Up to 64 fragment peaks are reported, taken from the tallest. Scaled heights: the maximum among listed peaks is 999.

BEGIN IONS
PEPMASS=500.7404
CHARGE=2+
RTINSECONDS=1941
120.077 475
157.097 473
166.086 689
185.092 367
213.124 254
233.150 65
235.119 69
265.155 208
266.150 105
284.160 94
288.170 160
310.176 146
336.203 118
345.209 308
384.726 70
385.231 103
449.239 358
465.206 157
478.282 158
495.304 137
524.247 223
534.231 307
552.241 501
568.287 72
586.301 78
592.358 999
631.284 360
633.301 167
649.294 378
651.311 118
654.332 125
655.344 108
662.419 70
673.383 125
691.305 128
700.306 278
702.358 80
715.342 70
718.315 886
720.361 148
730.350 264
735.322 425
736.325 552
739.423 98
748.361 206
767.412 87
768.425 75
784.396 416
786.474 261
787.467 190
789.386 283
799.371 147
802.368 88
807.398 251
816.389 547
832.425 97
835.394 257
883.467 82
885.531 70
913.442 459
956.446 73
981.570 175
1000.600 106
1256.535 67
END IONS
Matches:
* SPTEHPSVF, 99%
Precursor error: +0.1 ppm
Intensity explained: 50%
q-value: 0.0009
Protein match: Tumor protein p53-inducible nuclear protein 1 (TP53INP1, Q96A56)
Protein's organism: Homo sapiens
Residues the ladder does not order: none
Peak annotations: 166.086 = y1 +F, 265.155 = y2 +V, 449.239 = y4 +PS, 586.301 = y5 +H, 715.342 = y6 +E, 816.389 = y7 +T, 913.442 = y8 +P, 185.092 = b2 +SP, 552.241 = b5 +TEH, 649.294 = b6 +P, 736.325 = b7 +S, 835.394 = b8 +V, 568.287 = y5-H2O, 534.231 = b5-H2O, 631.284 = b6-H2O, 718.315 = b7-H2O, 157.097 = a2, 524.247 = a5, 807.398 = a8, 235.119 = int. HP, 266.150 = int. PSV-H2O, 284.160 = int. PSV, 465.206 = int. PTEH

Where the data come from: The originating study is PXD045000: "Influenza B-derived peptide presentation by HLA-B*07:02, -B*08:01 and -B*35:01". The sample was sourced from Homo sapiens. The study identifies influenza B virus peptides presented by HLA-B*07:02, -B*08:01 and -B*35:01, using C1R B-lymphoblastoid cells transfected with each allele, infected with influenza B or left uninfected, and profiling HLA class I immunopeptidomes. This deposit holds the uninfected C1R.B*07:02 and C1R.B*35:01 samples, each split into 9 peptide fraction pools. Recorded for this sample: strain: C1R.B*07:02; material: B-lymphoblastoid cells; genotype: transfected with HLA-B*07:02; treatment: uninfected; extract: HLA class I peptides immunopurified with W6/32 antibody; fraction: pool 4. Undigested sample; no protease applied. Note that the instrument was Q Exactive.